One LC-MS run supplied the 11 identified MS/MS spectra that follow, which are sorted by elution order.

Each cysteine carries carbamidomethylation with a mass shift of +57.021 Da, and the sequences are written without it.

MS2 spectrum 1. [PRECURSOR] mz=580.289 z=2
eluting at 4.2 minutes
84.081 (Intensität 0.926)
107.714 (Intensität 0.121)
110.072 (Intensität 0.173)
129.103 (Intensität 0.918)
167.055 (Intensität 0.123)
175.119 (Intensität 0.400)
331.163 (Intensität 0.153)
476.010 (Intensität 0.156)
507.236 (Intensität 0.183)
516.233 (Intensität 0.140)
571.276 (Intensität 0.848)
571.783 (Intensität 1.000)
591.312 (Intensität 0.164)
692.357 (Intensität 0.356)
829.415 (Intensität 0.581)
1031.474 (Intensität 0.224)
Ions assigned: y1 175.12; y5 591.31; y6 692.36; y7 829.42; y9 1031.47; b3 331.16; y9-H2O++ 507.24; imm(K-NH3) 84.08; imm(H) 110.07
Best candidate: KSDHTSEVTR
How sure: 99%
Chemical formula: C46H78N16O19 | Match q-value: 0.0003

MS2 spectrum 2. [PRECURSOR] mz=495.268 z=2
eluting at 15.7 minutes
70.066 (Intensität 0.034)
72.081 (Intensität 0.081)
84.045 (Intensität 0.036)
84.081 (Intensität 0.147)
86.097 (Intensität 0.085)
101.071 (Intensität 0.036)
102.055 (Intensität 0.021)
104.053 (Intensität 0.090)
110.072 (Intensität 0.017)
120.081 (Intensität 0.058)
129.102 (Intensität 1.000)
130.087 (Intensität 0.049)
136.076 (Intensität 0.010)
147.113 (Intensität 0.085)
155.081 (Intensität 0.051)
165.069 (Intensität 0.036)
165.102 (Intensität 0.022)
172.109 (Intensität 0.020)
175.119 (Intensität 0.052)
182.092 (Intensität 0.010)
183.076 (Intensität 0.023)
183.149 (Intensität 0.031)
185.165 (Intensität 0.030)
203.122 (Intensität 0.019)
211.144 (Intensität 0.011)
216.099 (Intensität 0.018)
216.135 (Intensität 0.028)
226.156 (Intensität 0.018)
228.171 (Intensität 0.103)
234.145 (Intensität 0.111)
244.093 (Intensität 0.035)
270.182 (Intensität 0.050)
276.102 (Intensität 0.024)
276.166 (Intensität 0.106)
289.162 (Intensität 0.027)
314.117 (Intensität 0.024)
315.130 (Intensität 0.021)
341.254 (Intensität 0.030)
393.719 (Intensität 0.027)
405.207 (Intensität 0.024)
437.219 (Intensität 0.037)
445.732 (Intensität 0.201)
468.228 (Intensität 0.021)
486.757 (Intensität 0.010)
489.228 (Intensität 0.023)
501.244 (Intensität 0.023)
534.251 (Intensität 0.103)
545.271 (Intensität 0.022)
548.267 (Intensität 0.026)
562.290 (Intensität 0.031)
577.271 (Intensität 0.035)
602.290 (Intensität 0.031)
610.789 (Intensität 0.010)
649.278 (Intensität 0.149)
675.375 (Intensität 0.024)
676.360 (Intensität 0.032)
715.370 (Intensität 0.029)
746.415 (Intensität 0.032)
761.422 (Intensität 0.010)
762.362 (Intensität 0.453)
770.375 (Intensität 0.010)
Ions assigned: y1 175.12; y2 276.17; y3 405.21; y4 534.25; y5 649.28; y6 762.36; y7++ 445.73; b2 228.17; b3 341.25; y7-NH3++ 437.22; b2-NH3 211.14; precursor-NH3++ 486.76; imm(V) 72.08; imm(E-H2O) 84.05; imm(K-NH3) 84.08; imm(L/I) 86.10; imm(E) 102.06
Best candidate: VKLDEETR
How sure: 99%
Chemical formula: C41H72N12O16 | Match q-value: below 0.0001 | Organism: Nasonia vitripennis

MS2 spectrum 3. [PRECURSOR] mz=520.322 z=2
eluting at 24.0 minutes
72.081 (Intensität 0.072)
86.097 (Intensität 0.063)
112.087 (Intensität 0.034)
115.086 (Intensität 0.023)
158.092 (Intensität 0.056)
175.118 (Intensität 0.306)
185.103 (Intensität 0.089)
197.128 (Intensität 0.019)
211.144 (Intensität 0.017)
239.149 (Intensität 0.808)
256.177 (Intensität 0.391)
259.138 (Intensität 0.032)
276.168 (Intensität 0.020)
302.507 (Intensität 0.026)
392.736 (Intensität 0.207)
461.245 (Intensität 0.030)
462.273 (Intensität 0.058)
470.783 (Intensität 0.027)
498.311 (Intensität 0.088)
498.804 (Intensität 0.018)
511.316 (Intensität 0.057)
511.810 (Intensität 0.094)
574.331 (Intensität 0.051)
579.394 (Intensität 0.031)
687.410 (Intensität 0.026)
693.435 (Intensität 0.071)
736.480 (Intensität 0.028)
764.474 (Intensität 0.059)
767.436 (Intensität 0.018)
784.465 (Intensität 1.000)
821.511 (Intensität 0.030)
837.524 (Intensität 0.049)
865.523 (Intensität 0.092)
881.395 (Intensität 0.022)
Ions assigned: y1 175.12; y2 276.17; y4 461.25; y5 574.33; y6 687.41; y7 784.47; y7++ 392.74; y8++ 470.78; b2 256.18; b5 579.39; b6 693.44; b7 764.47; b8 865.52; y1-NH3 158.09; y2-NH3 259.14; y7-NH3 767.44; y8-NH3++ 462.27; b2-NH3 239.15; a7 736.48; a8 837.52; precursor-H2O++ 511.32; precursor-NH3++ 511.81; int. PL 211.14; imm(V) 72.08; imm(L/I) 86.10; imm(R-NH3) 112.09
Best candidate: VRPLLNATR
How sure: 99%
Chemical formula: C45H82N16O12 | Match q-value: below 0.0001

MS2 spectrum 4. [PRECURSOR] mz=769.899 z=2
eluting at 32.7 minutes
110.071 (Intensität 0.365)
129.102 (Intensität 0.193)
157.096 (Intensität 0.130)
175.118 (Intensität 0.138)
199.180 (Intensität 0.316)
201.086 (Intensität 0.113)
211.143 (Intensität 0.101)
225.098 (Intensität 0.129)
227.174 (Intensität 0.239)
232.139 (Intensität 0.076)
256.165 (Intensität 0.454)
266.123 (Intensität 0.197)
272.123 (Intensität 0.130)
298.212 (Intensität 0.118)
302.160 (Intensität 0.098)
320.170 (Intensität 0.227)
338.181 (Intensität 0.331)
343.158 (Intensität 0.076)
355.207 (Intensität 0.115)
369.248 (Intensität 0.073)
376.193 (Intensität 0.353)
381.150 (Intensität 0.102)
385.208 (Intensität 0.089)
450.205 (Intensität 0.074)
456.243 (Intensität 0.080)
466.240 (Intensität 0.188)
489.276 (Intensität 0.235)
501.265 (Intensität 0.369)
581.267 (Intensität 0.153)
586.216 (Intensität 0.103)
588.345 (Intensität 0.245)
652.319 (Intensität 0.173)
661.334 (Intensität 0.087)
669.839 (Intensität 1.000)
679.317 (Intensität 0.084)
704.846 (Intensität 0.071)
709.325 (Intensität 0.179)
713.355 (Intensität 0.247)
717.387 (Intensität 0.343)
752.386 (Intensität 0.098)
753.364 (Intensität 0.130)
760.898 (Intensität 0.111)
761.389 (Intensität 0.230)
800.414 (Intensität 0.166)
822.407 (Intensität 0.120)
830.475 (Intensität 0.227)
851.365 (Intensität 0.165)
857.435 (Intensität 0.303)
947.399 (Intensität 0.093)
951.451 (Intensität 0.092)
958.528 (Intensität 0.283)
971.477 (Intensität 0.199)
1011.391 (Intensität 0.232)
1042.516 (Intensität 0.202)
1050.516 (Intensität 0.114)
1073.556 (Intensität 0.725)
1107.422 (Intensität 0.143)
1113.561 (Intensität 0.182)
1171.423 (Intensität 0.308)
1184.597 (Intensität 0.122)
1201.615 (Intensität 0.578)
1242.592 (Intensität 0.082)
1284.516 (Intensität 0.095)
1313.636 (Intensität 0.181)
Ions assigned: y1 175.12; y3 376.19; y4 489.28; y5 588.35; y6 717.39; y7 830.48; y8 958.53; y9 1073.56; y10 1201.62; y11++ 669.84; y12++ 713.36; b3 338.18; b4 466.24; b5 581.27; b6 709.33; b7 822.41; b8 951.45; b9 1050.52; y10-NH3 1184.60; y12-NH3++ 704.85; b3-H2O 320.17; precursor-H2O++ 760.90; precursor-NH3++ 761.39; int. SH 225.10; int. HQ 266.12; int. HQD 381.15; imm(H) 110.07
Best candidate: LSHQDQIEVISNR
How sure: 99%
Chemical formula: C64H107N21O23 | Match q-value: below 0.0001 | Organism: Nasonia vitripennis
Apparently also in the isolation window: IIAEAANGPTTPAADK, 2+, precursor 770.40. Ions: b2 227.17; b3 298.21; y5 501.27; y8 800.41; y9 857.44; y10 971.48; y11 1042.52; y13 1242.59; y14 1313.64

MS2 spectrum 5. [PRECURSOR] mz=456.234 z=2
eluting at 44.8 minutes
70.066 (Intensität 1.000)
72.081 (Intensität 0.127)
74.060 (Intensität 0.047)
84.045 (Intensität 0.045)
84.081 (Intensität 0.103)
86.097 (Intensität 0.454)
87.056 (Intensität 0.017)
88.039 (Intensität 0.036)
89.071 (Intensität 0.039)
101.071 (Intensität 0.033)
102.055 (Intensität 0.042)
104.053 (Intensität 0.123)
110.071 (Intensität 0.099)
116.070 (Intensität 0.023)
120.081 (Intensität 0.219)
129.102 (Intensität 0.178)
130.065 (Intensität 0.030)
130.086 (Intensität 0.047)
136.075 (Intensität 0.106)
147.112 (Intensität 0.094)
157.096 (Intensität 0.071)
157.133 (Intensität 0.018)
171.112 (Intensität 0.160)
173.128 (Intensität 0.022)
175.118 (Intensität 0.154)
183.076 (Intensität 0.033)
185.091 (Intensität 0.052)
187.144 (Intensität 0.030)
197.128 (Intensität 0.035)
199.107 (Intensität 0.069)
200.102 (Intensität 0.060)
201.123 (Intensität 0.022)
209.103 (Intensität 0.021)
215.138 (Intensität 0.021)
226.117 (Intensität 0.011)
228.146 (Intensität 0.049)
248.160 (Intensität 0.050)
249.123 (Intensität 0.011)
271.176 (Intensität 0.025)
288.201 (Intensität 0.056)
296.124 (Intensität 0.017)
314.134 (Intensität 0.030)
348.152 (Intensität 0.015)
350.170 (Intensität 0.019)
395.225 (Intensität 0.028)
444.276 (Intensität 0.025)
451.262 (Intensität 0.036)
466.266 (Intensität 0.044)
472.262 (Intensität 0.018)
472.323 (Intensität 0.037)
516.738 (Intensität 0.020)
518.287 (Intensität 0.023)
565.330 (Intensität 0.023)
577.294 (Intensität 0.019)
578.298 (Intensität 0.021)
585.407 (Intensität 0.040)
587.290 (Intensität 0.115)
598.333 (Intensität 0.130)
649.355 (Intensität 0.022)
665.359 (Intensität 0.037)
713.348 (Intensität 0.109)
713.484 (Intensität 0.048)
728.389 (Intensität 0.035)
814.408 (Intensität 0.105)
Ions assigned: y1 175.12; y2 288.20; y3 451.26; y4 598.33; y5 713.35; y6 814.41; b2 199.11; b3 314.13; y2-NH3 271.18; b3-H2O 296.12; a2 171.11; imm(P) 70.07; imm(T) 74.06; imm(L/I) 86.10; imm(D) 88.04; imm(F) 120.08; imm(Y) 136.08
Best candidate: PTDFYIR
How sure: 99%
Chemical formula: C43H62N10O12 | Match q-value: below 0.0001 | Organism: Nasonia vitripennis

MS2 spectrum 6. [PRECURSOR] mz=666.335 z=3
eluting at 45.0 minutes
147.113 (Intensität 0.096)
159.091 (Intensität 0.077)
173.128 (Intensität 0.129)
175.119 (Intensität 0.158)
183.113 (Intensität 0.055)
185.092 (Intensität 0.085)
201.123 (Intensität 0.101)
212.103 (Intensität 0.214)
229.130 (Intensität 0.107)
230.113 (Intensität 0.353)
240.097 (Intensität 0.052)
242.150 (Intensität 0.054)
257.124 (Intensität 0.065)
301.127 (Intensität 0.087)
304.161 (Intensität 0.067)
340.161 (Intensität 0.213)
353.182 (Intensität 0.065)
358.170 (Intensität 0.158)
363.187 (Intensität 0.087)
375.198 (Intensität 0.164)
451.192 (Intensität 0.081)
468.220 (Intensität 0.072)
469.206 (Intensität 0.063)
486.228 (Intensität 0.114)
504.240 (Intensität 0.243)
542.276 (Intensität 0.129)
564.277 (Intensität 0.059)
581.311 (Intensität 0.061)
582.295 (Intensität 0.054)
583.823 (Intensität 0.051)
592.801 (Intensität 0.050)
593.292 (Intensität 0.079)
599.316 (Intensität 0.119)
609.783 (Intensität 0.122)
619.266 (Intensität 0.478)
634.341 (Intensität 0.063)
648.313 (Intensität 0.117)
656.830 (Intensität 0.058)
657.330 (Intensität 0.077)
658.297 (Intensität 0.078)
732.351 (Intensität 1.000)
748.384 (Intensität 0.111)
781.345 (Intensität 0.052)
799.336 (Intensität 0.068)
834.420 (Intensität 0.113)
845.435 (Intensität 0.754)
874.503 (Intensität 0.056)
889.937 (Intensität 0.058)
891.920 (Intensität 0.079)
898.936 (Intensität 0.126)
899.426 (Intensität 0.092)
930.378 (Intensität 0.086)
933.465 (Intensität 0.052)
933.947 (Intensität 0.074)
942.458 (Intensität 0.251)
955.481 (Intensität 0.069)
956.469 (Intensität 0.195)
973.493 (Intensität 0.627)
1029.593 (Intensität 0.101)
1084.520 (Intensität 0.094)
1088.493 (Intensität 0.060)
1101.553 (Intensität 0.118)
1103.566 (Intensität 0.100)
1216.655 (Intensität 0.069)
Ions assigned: y1 147.11; y3 363.19; y6 634.34; y7 748.38; y10 1103.57; y11 1216.66; y15++ 834.42; y16++ 898.94; y17++ 942.46; b2 201.12; b7 781.35; y16-H2O++ 889.94; y17-NH3++ 933.95; b2-H2O 183.11; a2 173.13
Best candidate: LSEAENHIQNLNSALSEK
How sure: 99%
Chemical formula: C83H137N25O32 | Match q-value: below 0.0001
Apparently also in the isolation window: GATQQILDEAER, 2+, precursor 665.83. Ions: y1 175.12; b3 230.11; y2 304.16; b4 358.17; y3 375.20; b5 486.23; y4 504.24; b6 599.32; y5 619.27; y6 732.35; y7 845.44; b9 956.47; y8 973.49; y9 1101.55

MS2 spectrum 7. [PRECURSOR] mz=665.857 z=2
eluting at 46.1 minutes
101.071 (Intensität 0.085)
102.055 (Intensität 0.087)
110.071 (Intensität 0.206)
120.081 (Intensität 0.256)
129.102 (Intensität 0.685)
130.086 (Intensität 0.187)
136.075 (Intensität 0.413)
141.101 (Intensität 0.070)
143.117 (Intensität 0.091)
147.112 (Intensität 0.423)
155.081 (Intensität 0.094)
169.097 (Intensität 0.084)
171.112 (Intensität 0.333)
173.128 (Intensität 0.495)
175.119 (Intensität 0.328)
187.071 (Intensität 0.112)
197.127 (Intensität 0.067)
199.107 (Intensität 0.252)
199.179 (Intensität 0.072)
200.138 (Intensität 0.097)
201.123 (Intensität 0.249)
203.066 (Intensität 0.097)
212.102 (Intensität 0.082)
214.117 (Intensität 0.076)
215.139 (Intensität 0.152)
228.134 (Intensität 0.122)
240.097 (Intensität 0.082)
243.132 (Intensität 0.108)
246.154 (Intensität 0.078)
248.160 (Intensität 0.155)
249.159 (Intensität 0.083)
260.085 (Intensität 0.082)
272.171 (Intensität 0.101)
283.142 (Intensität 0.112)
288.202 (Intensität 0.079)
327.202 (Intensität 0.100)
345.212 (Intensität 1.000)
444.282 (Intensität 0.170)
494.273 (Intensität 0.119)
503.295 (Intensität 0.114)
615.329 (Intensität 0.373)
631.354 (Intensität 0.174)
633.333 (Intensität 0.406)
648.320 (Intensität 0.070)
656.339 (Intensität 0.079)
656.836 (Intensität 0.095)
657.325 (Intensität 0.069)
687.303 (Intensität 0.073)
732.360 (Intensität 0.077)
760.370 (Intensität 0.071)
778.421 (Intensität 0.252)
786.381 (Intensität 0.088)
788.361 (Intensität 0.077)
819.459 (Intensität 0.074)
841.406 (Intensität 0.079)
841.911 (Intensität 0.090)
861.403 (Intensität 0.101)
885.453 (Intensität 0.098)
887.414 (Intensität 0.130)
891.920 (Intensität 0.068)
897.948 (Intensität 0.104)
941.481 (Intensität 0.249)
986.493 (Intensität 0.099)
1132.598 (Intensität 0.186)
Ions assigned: y1 147.11; y2 248.16; y3 345.21; y4 444.28; y7 819.46; y11 1132.60; y12++ 615.33; b2 199.11; b8 788.36; b10 986.49; y1-H2O 129.10; y1-NH3 130.09; y3-H2O 327.20; a2 171.11; a3 228.13; int. PGG 212.10; int. PGGA 283.14; imm(Q) 101.07; imm(E) 102.06; imm(F) 120.08
Best candidate: TPGGAQEFVVPTK
How sure: 99%
Chemical formula: C60H95N15O19 | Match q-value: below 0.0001 | Organism: Nasonia vitripennis

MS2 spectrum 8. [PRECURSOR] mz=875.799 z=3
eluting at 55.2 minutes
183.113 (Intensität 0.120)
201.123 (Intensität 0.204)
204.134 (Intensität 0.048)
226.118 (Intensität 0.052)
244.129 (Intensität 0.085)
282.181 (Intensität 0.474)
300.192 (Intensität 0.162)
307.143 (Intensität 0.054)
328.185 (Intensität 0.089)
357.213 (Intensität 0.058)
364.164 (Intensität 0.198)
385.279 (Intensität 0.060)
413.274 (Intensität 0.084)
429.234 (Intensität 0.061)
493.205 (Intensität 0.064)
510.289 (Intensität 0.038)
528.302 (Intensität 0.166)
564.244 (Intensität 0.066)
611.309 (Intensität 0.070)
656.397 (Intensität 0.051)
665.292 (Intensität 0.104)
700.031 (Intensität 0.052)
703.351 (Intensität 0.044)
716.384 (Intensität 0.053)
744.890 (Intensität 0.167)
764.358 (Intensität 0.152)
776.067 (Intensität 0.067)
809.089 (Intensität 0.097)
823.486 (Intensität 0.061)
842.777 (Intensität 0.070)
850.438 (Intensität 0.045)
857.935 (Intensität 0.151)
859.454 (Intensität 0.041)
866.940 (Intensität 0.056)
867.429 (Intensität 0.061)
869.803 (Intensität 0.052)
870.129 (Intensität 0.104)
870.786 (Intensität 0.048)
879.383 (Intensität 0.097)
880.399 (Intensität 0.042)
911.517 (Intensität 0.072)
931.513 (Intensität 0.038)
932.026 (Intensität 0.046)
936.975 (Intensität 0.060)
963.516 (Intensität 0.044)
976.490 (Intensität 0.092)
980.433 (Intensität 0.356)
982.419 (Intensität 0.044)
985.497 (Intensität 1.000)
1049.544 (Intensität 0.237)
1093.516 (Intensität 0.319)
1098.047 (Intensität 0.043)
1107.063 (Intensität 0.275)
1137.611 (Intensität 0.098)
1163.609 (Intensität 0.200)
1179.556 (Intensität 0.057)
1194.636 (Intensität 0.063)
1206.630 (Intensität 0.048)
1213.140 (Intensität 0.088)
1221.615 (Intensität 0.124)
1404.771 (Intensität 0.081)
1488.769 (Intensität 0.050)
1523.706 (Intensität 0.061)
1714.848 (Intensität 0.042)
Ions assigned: y2 307.14; y3 364.16; y4 493.21; y5 564.24; y6 665.29; y7 764.36; y8 879.38; y9 980.43; y10 1093.52; y11 1221.62; y11++ 611.31; y13++ 716.38; y14 1488.77; y14++ 744.89; y16++ 857.94; y18++ 936.98; y19++ 985.50; y20++ 1049.54; y21++ 1107.06; y22++ 1163.61; y22+++ 776.07; y23++ 1213.14; y23+++ 809.09; y24+++ 842.78; b2 201.12; b3 300.19; b4 413.27; b5 528.30; b6 656.40; b9 911.52; b11 1137.61; b12 1194.64; b14 1404.77; b16++ 823.49; b18++ 931.51; y19-H2O++ 976.49; y21-H2O++ 1098.05; b2-H2O 183.11; b3-H2O 282.18; b5-H2O 510.29; a4 385.28; precursor-NH3+++ 870.13; int. DK 244.13; int. VLD 328.19; int. LDK 357.21; int. TVLD 429.23
Best candidate: VTVLDKPGTPEGPIKITDVTAEGCK
How sure: 99%
Chemical formula: C114H193N29O39S | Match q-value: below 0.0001

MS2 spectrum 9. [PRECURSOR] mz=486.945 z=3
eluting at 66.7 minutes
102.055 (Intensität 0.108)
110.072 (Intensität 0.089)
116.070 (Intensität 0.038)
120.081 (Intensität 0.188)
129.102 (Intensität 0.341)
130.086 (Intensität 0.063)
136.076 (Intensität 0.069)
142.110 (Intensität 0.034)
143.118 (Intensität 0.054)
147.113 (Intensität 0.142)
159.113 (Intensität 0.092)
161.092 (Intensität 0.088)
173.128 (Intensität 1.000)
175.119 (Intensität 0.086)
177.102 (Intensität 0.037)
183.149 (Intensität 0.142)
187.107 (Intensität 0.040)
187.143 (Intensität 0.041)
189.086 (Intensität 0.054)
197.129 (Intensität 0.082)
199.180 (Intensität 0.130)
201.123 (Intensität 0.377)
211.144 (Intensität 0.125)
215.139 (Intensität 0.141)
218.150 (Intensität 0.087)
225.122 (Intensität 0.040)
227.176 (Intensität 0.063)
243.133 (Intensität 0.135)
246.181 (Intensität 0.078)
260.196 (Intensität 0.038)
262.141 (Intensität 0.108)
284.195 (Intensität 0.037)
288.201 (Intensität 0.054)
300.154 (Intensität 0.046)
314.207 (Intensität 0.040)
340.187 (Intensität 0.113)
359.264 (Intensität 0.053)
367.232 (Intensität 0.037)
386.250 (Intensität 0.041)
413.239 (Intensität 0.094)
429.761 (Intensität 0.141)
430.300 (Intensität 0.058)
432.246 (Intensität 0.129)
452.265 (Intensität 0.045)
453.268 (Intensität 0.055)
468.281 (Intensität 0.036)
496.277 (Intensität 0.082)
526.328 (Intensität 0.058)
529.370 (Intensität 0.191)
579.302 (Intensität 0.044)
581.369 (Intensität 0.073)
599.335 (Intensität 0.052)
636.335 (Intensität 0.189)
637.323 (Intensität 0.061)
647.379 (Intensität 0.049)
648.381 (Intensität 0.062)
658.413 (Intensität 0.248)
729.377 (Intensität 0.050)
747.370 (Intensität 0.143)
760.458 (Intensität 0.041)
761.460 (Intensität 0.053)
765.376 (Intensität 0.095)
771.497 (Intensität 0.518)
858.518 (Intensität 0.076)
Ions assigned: y1 147.11; y2 262.14; y4 432.25; y6 636.34; y7 765.38; b5 581.37; y1-H2O 129.10; y1-NH3 130.09; y7-H2O 747.37; b4-NH3++ 218.15; imm(E) 102.06; imm(F) 120.08
Best candidate: IKPLEIEGFGIDK
How sure: 98%
Chemical formula: C68H111N15O20 | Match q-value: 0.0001

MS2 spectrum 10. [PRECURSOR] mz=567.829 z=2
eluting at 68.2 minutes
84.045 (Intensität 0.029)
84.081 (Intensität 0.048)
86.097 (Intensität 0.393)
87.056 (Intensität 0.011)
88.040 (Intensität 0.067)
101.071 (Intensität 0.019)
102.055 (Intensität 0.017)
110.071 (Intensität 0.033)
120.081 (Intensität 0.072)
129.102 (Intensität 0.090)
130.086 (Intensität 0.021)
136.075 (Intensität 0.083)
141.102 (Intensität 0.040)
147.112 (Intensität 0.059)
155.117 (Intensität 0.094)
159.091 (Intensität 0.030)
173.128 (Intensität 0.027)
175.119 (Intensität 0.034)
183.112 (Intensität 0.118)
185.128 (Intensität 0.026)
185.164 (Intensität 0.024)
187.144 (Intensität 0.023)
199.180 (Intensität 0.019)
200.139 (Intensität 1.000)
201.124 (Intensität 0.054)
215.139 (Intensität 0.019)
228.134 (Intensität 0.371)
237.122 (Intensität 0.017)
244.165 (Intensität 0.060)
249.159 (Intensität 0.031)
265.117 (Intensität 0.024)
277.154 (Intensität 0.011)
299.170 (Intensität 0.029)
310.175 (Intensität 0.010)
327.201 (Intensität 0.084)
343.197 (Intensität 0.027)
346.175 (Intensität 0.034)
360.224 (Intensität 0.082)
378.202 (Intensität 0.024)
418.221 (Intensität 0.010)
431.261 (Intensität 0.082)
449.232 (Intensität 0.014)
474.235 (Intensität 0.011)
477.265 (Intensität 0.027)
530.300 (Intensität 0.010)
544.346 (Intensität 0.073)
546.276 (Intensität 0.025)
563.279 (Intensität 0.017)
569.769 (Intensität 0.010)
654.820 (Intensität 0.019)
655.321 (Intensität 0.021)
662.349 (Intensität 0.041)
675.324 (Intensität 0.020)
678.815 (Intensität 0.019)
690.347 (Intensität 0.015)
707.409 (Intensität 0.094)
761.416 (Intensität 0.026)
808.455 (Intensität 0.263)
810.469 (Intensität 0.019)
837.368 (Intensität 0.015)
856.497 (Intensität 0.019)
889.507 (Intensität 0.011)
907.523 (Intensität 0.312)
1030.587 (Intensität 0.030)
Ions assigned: y1 147.11; y3 360.22; y4 431.26; y5 544.35; y6 707.41; y7 808.46; y8 907.52; b2 228.13; b3 327.20; y1-H2O 129.10; y1-NH3 130.09; y3-NH3 343.20; y8-H2O 889.51; b3-NH3 310.18; a1 87.06; a2 200.14; int. VT-CO 173.13; int. VT-H2O 183.11; int. LA 185.13; int. VT 201.12; int. TY-CO 237.12; int. YL-CO 249.16; int. TY 265.12; int. YL 277.15; int. LAN 299.17; int. TYL 378.20; imm(K-NH3) 84.08; imm(L/I) 86.10; imm(Y) 136.08
Best candidate: NIVTYLANVK
How sure: 99%
Chemical formula: C52H87N13O15 | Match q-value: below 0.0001 | Organism: Nasonia vitripennis

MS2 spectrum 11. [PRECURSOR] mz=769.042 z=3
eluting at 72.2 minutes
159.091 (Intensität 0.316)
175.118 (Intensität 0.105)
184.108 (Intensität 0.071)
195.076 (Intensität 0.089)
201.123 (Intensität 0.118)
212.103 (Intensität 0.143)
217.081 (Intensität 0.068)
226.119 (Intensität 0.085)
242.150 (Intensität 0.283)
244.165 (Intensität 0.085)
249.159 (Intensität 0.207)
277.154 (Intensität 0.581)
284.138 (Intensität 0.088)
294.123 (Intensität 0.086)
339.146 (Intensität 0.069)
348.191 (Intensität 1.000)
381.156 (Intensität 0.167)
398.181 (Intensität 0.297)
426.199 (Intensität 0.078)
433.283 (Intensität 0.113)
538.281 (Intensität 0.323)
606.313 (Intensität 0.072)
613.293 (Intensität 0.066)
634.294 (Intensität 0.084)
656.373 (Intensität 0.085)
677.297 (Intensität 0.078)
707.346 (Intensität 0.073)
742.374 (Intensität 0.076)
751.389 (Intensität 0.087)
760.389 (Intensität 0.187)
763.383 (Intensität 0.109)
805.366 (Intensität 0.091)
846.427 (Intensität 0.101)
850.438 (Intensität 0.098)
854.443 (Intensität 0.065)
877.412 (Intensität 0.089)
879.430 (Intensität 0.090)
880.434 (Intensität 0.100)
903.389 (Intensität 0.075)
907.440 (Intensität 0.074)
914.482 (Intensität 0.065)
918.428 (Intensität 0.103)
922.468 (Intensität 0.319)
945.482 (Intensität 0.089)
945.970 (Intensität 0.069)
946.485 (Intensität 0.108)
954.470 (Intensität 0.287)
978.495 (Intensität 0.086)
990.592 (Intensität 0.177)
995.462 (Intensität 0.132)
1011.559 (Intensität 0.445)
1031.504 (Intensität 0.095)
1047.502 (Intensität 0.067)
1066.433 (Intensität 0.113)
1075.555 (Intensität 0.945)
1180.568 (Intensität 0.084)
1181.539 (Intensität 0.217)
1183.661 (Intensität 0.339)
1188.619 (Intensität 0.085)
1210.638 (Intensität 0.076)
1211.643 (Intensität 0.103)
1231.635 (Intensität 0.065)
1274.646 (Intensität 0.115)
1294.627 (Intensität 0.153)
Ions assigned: y5 677.30; y5++ 339.15; y6 805.37; y7 918.43; y8 1031.50; y11 1274.65; y17++ 954.47; y18++ 1047.50; b2 212.10; b3 398.18; y5-CH4SO 613.29; y7-CH4SO 854.44; y11-CH4SO 1210.64; y17-CH4SO++ 922.47; y17-H2O++ 945.48; y17-NH3++ 945.97; b2-NH3 195.08; b3-NH3 381.16; b14-NH3++ 742.37; a2 184.11; int. PNVD 426.20; int. PNVDAH 634.29; imm(W) 159.09; y11-CH4SO 13C 1211.64
Best candidate: NPWPNVDAHSGVLLQYYGM[Oxidation]K
How sure: 90%
Chemical formula: C105H153N27O30S | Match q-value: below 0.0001

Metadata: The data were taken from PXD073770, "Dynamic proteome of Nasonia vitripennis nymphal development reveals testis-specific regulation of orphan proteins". The biological source of the sample is Nasonia vitripennis. The enzyme used for digestion was trypsin. Which instrument? Q Exactive HF.